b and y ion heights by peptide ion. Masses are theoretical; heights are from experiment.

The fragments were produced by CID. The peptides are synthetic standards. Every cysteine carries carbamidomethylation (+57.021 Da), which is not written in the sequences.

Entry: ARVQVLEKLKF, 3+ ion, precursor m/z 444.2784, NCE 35
"147.594","3" (y2++) / "164.111","1" (b3++) / "166.086","314" (y1+) / "204.136","1" (y3++) / "228.140","139" (b4++) / "228.146","139" (b2+) / "268.184","56" (y4++) / "277.674","95" (b5++) / "294.181","89" (y2+) / "327.214","59" (b3+) /
"332.705","43" (y5++) / "334.216","54" (b6++) / "389.247","316" (y6++) / "398.737","34" (b7++) / "407.265","142" (y3+) / "438.781","186" (y7++) / "455.272","498" (b4+) / "462.785","23" (b8++) / "502.811","9" (y8++) / "519.327","376" (b9++) /
"535.360","236" (y4+) / "552.345","52" (y9++) / "554.341","1000" (b5+) / "583.374","994" (b10++) / "630.395","22" (y10++) / "664.403","655" (y5+) / "667.425","181" (b6+) / "777.487","248" (y6+) / "796.468","175" (b7+) / "876.555","28" (y7+) /
"924.562","100" (b8+) / "1004.614","1" (y8+) / "1037.647","62" (b9+) / "1103.682","1" (y9+)

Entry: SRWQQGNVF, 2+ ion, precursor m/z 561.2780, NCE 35
"166.086","21" (y1+) / "244.140","38" (b2+) / "265.155","51" (y2+) / "372.183","2" (b6++) / "379.198","6" (y3+) / "429.204","35" (b7++) / "430.220","26" (b3+) / "436.219","30" (y4+) / "478.738","1000" (b8++) / "558.278","1" (b4+) /
"564.278","1" (y5+) / "686.337","90" (b5+) / "692.336","9" (y6+) / "743.358","13" (b6+) / "857.401","90" (b7+) / "878.416","50" (y7+) / "956.470","104" (b8+) / "1034.517","1" (y8+)

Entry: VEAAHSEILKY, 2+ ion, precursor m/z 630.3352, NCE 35
"182.081","92" (y1+) / "229.118","77" (b2+) / "298.145","10" (b6++) / "300.155","57" (b3+) / "310.176","233" (y2+) / "333.197","7" (y5++) / "371.193","27" (b4+) / "419.209","16" (b8++) / "423.260","111" (y3+) / "445.243","49" (y7++) /
"475.751","40" (b9++) / "480.761","130" (y8++) / "508.251","196" (b5+) / "516.280","471" (y9++) / "536.344","61" (y4+) / "539.798","1000" (b10++) / "580.801","94" (y10++) / "595.283","130" (b6+) / "665.387","25" (y5+) / "724.326","82" (b7+) /
"752.419","140" (y6+) / "837.410","281" (b8+) / "889.478","128" (y7+) / "950.494","908" (b9+) / "960.515","78" (y8+) / "1031.552","212" (y9+) / "1078.589","152" (b10+) / "1160.595","2" (y10+)

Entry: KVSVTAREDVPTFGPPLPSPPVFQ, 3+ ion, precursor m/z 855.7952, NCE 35
"258.163","13" (b5++) / "294.145","81" (y2+) / "315.203","11" (b3+) / "371.732","19" (b7++) / "393.213","14" (y3+) / "414.271","22" (b4+) / "436.253","4" (b8++) / "490.266","30" (y4+) / "493.767","41" (b9++) / "515.319","21" (b5+) /
"543.301","267" (b10++) / "586.356","52" (b6+) / "587.319","298" (y5+) / "591.828","20" (b11++) / "642.351","76" (b12++) / "674.351","51" (y6+) / "715.886","169" (b13++) / "742.457","86" (b7+) / "744.396","167" (b14++) / "771.404","337" (y7+) /
"792.923","59" (b15++) / "841.449","120" (b16++) / "871.500","39" (b8+) / "884.488","24" (y8+) / "897.991","1000" (b17++) / "946.517","23" (b18++) / "981.540","144" (y9+) / "986.527","36" (b9+) / "990.033","674" (b19++) / "990.515","674" (y18++) /
"1038.560","88" (b20++) / "1076.557","75" (y20++) / "1078.593","86" (y10+) / "1085.595","117" (b10+) / "1126.092","25" (y21++) / "1135.615","157" (y11+) / "1136.620","813" (b22++) / "1169.608","49" (y22++) / "1182.648","53" (b11+) / "1210.155","856" (b23++) /
"1282.683","14" (y12+) / "1283.695","27" (b12+) / "1383.731","4" (y13+) / "1430.764","35" (b13+) / "1480.783","83" (y14+) / "1487.785","9" (b14+) / "1579.852","4" (y15+) / "1584.838","1" (b15+) / "1681.891","1" (b16+) / "1980.023","1" (y18+)